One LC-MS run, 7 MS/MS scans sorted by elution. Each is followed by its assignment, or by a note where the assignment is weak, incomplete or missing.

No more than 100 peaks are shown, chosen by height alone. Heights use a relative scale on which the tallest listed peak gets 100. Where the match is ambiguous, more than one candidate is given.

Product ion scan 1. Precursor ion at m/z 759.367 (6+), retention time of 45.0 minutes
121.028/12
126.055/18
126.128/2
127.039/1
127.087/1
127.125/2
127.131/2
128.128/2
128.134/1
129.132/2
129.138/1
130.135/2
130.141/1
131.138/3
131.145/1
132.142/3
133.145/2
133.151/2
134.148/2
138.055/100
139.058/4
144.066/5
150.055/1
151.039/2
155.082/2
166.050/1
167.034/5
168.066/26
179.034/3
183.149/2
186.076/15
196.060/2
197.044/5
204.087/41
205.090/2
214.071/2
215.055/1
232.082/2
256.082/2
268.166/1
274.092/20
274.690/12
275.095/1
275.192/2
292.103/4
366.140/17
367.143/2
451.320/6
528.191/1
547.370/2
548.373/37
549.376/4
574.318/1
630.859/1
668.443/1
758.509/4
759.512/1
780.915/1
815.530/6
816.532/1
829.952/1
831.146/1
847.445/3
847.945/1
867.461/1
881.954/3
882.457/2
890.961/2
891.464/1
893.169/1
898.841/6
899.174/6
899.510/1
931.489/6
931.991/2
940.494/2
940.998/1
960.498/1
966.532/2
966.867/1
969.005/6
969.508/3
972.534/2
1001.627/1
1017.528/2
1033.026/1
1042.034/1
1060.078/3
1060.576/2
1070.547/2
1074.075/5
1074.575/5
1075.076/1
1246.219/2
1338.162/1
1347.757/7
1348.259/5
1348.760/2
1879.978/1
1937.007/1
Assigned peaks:
126.128: reporter
127.087: GP-CO internal
127.125: reporter
127.131: reporter
128.128: reporter
128.134: reporter
129.132: reporter
129.138: reporter
130.135: reporter
130.141: reporter
131.138: reporter
131.145: reporter
132.142: reporter
133.145: reporter
133.151: reporter
134.148: reporter
138.055: HexNAc fragment
139.058: HexNAc fragment isotope
144.066: HexNAc fragment
155.082: GP internal
168.066: HexNAc-2H2O
186.076: HexNAc-H2O
204.087: HexNAc
205.090: HexNAc isotope
268.166: GPL internal
274.092: NeuAc-H2O
274.690: y2 2+
275.095: NeuAc-H2O isotope
275.192: y2 2+ isotope
292.103: NeuAc
366.140: HexHexNAc
367.143: HexHexNAc isotope
451.320: y1
528.191: Hex2HexNAc
548.373: y2
549.376: y2 isotope
630.859: b8 2+
668.443: b3
780.915: b11-NH3 2+
815.530: y5
816.532: y5 isotope
829.952: b12-H2O 2+
831.146: Y0 3+
867.461: b13 2+
898.841: Y1 3+
899.174: Y1 3+ isotope
899.510: Y1 3+ 2nd isotope
966.532: Y2 3+
966.867: Y2 3+ isotope
972.534: b15 2+
1001.627: y7
1246.219: Y0 2+
1347.757: Y1 2+
1348.259: Y1 2+ isotope
1348.760: Y1 2+ 2nd isotope
Best hit: [+304.2071]-LHINHNNLTESVGPLPK[+304.2071] carrying about 2060 Da of N-glycan of unsettled composition (90%)

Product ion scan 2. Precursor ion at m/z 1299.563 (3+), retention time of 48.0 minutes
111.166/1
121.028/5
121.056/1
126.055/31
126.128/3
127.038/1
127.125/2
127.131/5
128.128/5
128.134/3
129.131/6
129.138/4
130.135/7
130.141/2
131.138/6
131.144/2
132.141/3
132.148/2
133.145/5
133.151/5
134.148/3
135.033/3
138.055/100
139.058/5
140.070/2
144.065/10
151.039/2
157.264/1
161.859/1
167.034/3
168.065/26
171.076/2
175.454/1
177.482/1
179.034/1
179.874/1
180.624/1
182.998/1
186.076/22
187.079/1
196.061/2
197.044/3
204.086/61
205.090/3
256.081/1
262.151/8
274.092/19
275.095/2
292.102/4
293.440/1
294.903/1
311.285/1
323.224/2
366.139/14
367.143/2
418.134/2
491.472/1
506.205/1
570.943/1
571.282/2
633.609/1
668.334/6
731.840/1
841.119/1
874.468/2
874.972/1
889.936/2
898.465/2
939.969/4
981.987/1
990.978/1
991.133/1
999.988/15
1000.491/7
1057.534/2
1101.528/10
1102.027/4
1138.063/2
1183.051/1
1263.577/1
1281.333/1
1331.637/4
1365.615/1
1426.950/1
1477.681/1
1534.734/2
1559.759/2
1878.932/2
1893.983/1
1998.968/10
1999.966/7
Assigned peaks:
126.128: reporter
127.125: reporter
127.131: reporter
128.128: reporter
128.134: reporter
129.131: reporter
129.138: reporter
130.135: reporter
130.141: reporter
131.138: reporter
131.144: reporter
132.141: reporter
132.148: reporter
133.145: reporter
133.151: reporter
134.148: reporter
138.055: HexNAc fragment
139.058: HexNAc fragment isotope
144.065: HexNAc fragment
168.065: HexNAc-2H2O
186.076: HexNAc-H2O
187.079: HexNAc-H2O isotope
204.086: HexNAc
205.090: HexNAc isotope
262.151: y2
274.092: NeuAc-H2O
275.095: NeuAc-H2O isotope
292.102: NeuAc
366.139: HexHexNAc
367.143: HexHexNAc isotope
571.282: y5
668.334: y6
999.988: Y1 2+
1000.491: Y1 2+ isotope
1101.528: y10
1263.577: Y4 2+
1534.734: b11
1998.968: Y1
1999.966: Y1 isotope
Best hit: [+304.2071]-FENQTGFPPPDSR plus an N-glycan near 2101 Da; its composition is open (90%)

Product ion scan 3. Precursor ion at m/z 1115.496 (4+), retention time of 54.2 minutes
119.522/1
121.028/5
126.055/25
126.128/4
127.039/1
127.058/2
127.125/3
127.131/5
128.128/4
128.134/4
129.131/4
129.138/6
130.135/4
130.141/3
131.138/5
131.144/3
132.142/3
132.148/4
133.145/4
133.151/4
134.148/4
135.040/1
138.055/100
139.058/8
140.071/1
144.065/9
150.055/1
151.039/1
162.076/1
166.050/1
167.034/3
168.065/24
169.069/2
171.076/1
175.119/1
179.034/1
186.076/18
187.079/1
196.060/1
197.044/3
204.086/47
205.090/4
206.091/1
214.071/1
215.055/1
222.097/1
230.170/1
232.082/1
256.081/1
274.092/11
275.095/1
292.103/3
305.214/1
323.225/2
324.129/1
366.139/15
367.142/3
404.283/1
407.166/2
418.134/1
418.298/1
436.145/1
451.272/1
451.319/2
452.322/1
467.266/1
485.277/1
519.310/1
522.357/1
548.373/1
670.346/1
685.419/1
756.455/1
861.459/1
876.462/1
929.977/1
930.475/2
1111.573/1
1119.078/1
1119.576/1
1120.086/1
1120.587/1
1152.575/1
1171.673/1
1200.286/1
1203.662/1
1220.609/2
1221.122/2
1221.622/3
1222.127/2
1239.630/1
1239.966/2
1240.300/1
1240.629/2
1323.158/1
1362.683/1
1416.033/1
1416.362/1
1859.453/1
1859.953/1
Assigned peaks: none
Best hit: no reliable match

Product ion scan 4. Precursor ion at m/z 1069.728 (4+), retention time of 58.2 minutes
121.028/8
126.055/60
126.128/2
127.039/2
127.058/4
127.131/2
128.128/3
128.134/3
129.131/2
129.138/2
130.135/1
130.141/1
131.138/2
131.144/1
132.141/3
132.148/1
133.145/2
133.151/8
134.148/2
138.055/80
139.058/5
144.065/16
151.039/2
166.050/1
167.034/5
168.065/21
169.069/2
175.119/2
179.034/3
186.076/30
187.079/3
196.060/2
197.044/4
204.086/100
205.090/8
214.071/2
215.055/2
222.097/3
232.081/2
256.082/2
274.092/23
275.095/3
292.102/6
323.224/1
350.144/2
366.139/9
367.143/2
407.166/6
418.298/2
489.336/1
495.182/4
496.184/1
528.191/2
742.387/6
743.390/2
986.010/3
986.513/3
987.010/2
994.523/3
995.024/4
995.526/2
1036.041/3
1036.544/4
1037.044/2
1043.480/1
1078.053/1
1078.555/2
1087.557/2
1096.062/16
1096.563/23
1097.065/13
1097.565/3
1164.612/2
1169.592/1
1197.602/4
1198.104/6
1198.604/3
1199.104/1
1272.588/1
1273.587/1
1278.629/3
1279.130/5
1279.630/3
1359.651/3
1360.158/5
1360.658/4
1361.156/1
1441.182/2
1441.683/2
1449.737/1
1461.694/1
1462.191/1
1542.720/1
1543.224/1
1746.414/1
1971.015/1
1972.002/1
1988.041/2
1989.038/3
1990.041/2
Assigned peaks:
126.128: reporter
127.131: reporter
128.128: reporter
128.134: reporter
129.131: reporter
129.138: reporter
130.135: reporter
130.141: reporter
131.138: reporter
131.144: reporter
132.141: reporter
132.148: reporter
133.145: reporter
133.151: reporter
134.148: reporter
138.055: HexNAc fragment
139.058: HexNAc fragment isotope
144.065: HexNAc fragment
168.065: HexNAc-2H2O
169.069: HexNAc-2H2O isotope
175.119: y1
186.076: HexNAc-H2O
187.079: HexNAc-H2O isotope
204.086: HexNAc
205.090: HexNAc isotope
274.092: NeuAc-H2O
275.095: NeuAc-H2O isotope
292.102: NeuAc
366.139: HexHexNAc
367.143: HexHexNAc isotope
418.298: b1
489.336: b2
528.191: Hex2HexNAc
742.387: y5
743.390: y5 isotope
994.523: Y0 2+
995.024: Y0 2+ isotope
995.526: Y0 2+ 2nd isotope
1043.480: y8
1096.062: Y1 2+
1096.563: Y1 2+ isotope
1097.065: Y1 2+ 2nd isotope
1097.565: Y1 2+ 3rd isotope
1197.602: Y2 2+
1198.104: Y2 2+ isotope
1198.604: Y2 2+ 2nd isotope
1199.104: Y2 2+ 3rd isotope
1272.588: y10
1273.587: y10 isotope
1278.629: Y3 2+
1279.130: Y3 2+ isotope
1279.630: Y3 2+ 2nd isotope
1359.651: Y4 2+
1360.158: Y4 2+ isotope
1360.658: Y4 2+ 2nd isotope
1361.156: Y4 2+ 3rd isotope
1988.041: Y0
1989.038: Y0 isotope
1990.041: Y0 2nd isotope
Best hit: [+304.2071]-LANLTQGEDQYYLR plus an N-glycan near 2288 Da; its composition is open (90%)

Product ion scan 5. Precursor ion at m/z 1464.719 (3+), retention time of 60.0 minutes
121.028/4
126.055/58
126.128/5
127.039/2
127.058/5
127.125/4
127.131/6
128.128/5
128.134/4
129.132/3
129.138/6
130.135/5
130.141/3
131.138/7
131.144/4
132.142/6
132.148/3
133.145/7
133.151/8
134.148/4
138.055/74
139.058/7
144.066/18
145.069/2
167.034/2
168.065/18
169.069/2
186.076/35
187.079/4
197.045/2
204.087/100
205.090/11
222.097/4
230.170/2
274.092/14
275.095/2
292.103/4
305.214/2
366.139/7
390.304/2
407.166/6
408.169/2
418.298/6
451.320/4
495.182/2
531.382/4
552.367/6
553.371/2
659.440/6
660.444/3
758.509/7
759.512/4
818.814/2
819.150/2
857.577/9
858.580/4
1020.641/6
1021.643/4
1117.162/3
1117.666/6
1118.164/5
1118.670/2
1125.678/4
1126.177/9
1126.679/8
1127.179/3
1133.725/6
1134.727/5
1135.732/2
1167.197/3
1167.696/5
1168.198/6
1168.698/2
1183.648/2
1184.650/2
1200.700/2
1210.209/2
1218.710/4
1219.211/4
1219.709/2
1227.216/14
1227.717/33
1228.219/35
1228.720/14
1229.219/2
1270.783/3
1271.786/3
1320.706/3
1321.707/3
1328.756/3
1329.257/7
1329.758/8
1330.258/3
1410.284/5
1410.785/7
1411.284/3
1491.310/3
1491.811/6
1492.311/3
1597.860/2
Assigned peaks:
126.128: reporter
127.125: reporter
127.131: reporter
128.128: reporter
128.134: reporter
129.132: reporter
129.138: reporter
130.135: reporter
130.141: reporter
131.138: reporter
131.144: reporter
132.142: reporter
132.148: reporter
133.145: reporter
133.151: reporter
134.148: reporter
138.055: HexNAc fragment
139.058: HexNAc fragment isotope
144.066: HexNAc fragment
145.069: HexNAc fragment isotope
168.065: HexNAc-2H2O
169.069: HexNAc-2H2O isotope
186.076: HexNAc-H2O
187.079: HexNAc-H2O isotope
204.087: HexNAc
205.090: HexNAc isotope
274.092: NeuAc-H2O
275.095: NeuAc-H2O isotope
292.103: NeuAc
305.214: whole tag
366.139: HexHexNAc
390.304: a1
418.298: b1
451.320: y1
531.382: b2
552.367: y2
553.371: y2 isotope
659.440: b3
660.444: b3 isotope
758.509: b4
759.512: b4 isotope
857.577: b5
858.580: b5 isotope
1020.641: b6
1021.643: b6 isotope
1125.678: Y0 2+
1126.177: Y0 2+ isotope
1126.679: Y0 2+ 2nd isotope
1127.179: Y0 2+ 3rd isotope
1133.725: b7
1134.727: b7 isotope
1135.732: b7 2nd isotope
1227.216: Y1 2+
1227.717: Y1 2+ isotope
1228.219: Y1 2+ 2nd isotope
1228.720: Y1 2+ 3rd isotope
1270.783: b8
1271.786: b8 isotope
1328.756: Y2 2+
1329.257: Y2 2+ isotope
1329.758: Y2 2+ 2nd isotope
1330.258: Y2 2+ 3rd isotope
Best hit: [+304.2071]-LLQVVYLHSNNITK[+304.2071] plus an N-glycan near 2142 Da; its composition is open (90%)

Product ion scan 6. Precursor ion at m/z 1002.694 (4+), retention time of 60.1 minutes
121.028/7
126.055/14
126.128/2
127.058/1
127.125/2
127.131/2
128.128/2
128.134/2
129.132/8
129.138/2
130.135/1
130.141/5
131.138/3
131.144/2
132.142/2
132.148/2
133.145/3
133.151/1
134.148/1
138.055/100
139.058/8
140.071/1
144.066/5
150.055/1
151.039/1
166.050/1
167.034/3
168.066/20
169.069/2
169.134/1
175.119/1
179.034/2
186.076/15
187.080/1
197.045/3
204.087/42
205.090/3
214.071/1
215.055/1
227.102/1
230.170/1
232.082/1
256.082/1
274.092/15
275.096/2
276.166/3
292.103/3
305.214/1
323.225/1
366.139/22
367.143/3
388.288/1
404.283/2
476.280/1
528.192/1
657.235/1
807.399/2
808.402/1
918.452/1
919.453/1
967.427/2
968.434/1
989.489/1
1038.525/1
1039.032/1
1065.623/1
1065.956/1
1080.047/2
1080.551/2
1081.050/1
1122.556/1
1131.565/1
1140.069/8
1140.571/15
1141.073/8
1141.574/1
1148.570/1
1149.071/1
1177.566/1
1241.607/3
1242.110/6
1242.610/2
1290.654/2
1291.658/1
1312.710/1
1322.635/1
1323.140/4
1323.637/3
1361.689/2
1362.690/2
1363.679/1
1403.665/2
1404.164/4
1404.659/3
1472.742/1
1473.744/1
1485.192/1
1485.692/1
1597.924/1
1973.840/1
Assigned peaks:
126.128: reporter
127.125: reporter
127.131: reporter
128.128: reporter
128.134: reporter
129.132: reporter
129.138: reporter
130.135: reporter
130.141: reporter
131.138: reporter
131.144: reporter
132.142: reporter
132.148: reporter
133.145: reporter
133.151: reporter
134.148: reporter
138.055: HexNAc fragment
139.058: HexNAc fragment isotope
144.066: HexNAc fragment
168.066: HexNAc-2H2O
169.069: HexNAc-2H2O isotope
186.076: HexNAc-H2O
187.080: HexNAc-H2O isotope
204.087: HexNAc
205.090: HexNAc isotope
276.166: y2
305.214: whole tag
366.139: HexHexNAc
367.143: HexHexNAc isotope
404.283: b1
807.399: b4
808.402: b4 isotope
967.427: b5
968.434: b5 isotope
1038.525: Y0 2+
1039.032: Y0 2+ isotope
1140.069: Y1 2+
1140.571: Y1 2+ isotope
1141.073: Y1 2+ 2nd isotope
1141.574: Y1 2+ 3rd isotope
1177.566: b7
1241.607: Y2 2+
1242.110: Y2 2+ isotope
1242.610: Y2 2+ 2nd isotope
1290.654: b8
1291.658: b8 isotope
1322.635: Y3 2+
1323.140: Y3 2+ isotope
1323.637: Y3 2+ 2nd isotope
1361.689: b9
1362.690: b9 isotope
1403.665: Y4 2+
1404.164: Y4 2+ isotope
1404.659: Y4 2+ 2nd isotope
Best hit: [+304.2071]-VC[+57.0215]QDC[+57.0215]PLLAPLNDTR with an N-glycan of about 1931 Da, composition not settled, taking the precursor as the M+1 isotope peak (90%)

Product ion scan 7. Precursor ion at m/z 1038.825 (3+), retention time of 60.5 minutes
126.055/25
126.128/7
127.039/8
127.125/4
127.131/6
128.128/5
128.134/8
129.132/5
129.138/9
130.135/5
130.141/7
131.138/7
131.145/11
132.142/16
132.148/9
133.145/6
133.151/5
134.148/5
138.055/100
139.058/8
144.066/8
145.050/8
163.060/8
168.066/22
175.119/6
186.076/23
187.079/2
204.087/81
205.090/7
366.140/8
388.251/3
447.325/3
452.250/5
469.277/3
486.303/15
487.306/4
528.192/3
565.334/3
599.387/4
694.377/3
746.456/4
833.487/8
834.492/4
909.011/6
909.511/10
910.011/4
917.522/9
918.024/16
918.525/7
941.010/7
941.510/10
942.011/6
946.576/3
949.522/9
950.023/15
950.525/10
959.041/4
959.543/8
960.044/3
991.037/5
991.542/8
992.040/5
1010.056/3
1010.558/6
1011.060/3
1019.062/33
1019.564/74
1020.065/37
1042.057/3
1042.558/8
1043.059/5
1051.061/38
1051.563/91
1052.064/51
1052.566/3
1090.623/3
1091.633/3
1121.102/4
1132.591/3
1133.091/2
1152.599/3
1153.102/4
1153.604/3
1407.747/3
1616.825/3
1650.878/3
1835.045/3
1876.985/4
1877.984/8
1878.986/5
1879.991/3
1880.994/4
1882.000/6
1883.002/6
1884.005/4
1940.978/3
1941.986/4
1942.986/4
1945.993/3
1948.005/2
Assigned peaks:
126.128: reporter
127.125: reporter
127.131: reporter
128.128: reporter
128.134: reporter
129.132: reporter
129.138: reporter
130.135: reporter
130.141: reporter
131.138: reporter
131.145: reporter
132.142: reporter
132.148: reporter
133.145: reporter
133.151: reporter
134.148: reporter
138.055: HexNAc fragment
139.058: HexNAc fragment isotope
144.066: HexNAc fragment
168.066: HexNAc-2H2O
175.119: y1
186.076: HexNAc-H2O
187.079: HexNAc-H2O isotope
204.087: HexNAc
205.090: HexNAc isotope
366.140: HexHexNAc
452.250: b1
469.277: y4-NH3
486.303: y4
487.306: y4 isotope
528.192: Hex2HexNAc
565.334: b2
599.387: y5
694.377: b3
746.456: y6
833.487: y7
834.492: y7 isotope
946.576: y8
949.522: Y0 2+
950.023: Y0 2+ isotope
950.525: Y0 2+ 2nd isotope
1051.061: Y1 2+
1051.563: Y1 2+ isotope
1052.064: Y1 2+ 2nd isotope
1052.566: Y1 2+ 3rd isotope
1090.623: y10
1091.633: y10 isotope
1152.599: b8
1153.604: b8 isotope
Best hit: [+304.2071]-M[+15.9949]IEN[+1216.4229]GSLSFLPTLR (90%)
Modifications: a TMTpro tag on the N-terminus, oxidation on M1 and an N-glycan of composition HexNAc2Hex5 on N4
Formula: C124[13C]7H217N21[15N]2O60S
Cleavages seen: 10 of 13
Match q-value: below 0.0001
From protein: Biglycan (BGN, P21810)

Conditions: In terms of species, the sample is from Homo sapiens. Guanidine HCl extracts of valve leaflets; reduction, alkylation, trypsin/LysC digestion, C18 cleanup, TMTpro 16plex labelling, HILIC-Z glycopeptide enrichment into 16 fractions; nanoLC C18 on Orbitrap Ascend with HCD-alt-EThcD. The peptides result from digestion with trypsin. Setup: Orbitrap Ascend, HCD.